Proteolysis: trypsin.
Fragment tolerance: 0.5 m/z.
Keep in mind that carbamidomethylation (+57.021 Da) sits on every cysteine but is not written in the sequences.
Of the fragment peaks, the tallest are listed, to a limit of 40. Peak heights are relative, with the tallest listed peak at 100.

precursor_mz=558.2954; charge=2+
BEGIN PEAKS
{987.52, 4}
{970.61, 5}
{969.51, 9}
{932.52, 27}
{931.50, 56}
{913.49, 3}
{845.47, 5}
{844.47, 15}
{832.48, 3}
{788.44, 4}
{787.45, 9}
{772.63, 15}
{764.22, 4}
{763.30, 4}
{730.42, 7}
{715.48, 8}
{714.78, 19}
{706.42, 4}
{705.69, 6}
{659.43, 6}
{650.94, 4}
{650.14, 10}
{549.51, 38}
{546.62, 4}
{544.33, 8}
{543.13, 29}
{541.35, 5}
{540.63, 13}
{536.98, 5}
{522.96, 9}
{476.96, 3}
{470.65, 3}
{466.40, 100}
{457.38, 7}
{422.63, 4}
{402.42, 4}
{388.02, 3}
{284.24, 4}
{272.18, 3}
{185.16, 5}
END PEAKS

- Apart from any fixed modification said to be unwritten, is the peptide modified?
  No, there is none to report.

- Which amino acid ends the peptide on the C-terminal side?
  The residue is lysine (K).

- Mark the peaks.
  185.16 [b2], 272.18 [b3], 284.24 [y2], 466.40 [y9^2], 522.96 [y10^2], 549.51 [precursor-H2O^2], 659.43 [y5], 730.42 [y6], 787.45 [y7], 788.44 [y7 isotope], 832.48 [b9], 844.47 [y8], 845.47 [y8 isotope], 913.49 [y9-H2O], 931.50 [y9], 932.52 [y9 isotope], 969.51 [b10], 970.61 [b10 isotope]

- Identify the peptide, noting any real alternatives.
  - AISGGADFIHK - very high

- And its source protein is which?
  Mannosyl-glycoprotein endo-beta-N-acetylglucosamidase (NWMN_1667, A0A0H3KH72), residues 206 to 216.